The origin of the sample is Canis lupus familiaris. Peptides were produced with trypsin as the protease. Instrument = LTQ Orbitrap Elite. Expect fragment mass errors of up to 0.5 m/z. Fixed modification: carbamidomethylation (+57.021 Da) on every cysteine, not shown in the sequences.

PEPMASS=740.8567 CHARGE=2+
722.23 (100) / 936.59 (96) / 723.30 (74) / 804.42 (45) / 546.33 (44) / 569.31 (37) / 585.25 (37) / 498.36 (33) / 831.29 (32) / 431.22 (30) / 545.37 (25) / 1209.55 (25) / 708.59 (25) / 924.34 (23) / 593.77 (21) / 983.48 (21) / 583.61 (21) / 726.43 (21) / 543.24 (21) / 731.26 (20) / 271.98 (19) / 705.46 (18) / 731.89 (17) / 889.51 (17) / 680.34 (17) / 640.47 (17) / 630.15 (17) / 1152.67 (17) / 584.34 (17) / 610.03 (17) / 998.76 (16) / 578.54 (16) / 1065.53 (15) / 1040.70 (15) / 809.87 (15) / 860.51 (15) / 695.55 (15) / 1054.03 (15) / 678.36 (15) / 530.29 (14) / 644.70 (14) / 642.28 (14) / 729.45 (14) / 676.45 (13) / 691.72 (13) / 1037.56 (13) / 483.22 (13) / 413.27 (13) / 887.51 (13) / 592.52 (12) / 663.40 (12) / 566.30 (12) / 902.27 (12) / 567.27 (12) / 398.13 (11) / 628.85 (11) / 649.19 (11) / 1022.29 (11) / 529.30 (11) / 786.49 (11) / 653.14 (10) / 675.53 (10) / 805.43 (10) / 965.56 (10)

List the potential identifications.
1. AGAESEPQAAAPEPR	very high, 99%

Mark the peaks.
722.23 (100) ? / 936.59 (96) y9 / 723.30 (74) ? / 804.42 (45) ? / 546.33 (44) ? / 569.31 (37) y5 / 585.25 (37) ? / 498.36 (33) y4 / 831.29 (32) ? / 431.22 (30) ? / 545.37 (25) b6 / 1209.55 (25) b13 / 708.59 (25) ? / 924.34 (23) ? / 593.77 (21) ? / 983.48 (21) b11 / 583.61 (21) ? / 726.43 (21) ? / 543.24 (21) ? / 731.26 (20) ? / 271.98 (19) ? / 705.46 (18) y14++ / 731.89 (17) precursor-H2O++ / 889.51 (17) ? / 680.34 (17) ? / 640.47 (17) y6 / 630.15 (17) ? / 1152.67 (17) y11 / 584.34 (17) ? / 610.03 (17) ? / 998.76 (16) ? / 578.54 (16) ? / 1065.53 (15) y10 / 1040.70 (15) ? / 809.87 (15) ? / 860.51 (15) ? / 695.55 (15) ? / 1054.03 (15) ? / 678.36 (15) ? / 530.29 (14) ? / 644.70 (14) ? / 642.28 (14) b7 / 729.45 (14) ? / 676.45 (13) ? / 691.72 (13) ? / 1037.56 (13) ? / 483.22 (13) ? / 413.27 (13) ? / 887.51 (13) ? / 592.52 (12) ? / 663.40 (12) ? / 566.30 (12) ? / 902.27 (12) ? / 567.27 (12) ? / 398.13 (11) b5-H2O / 628.85 (11) ? / 649.19 (11) ? / 1022.29 (11) ? / 529.30 (11) ? / 786.49 (11) ? / 653.14 (10) ? / 675.53 (10) ? / 805.43 (10) ? / 965.56 (10) b11-H2O

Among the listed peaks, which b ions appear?
b6, b7, b11 and b13.

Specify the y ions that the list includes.
y4, y5, y6, y9, y10, y11 and y14.

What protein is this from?
Na(+)/H(+) exchange regulatory cofactor NHE-RF (NHERF1, A0A8P0SA85), residues 131 to 145.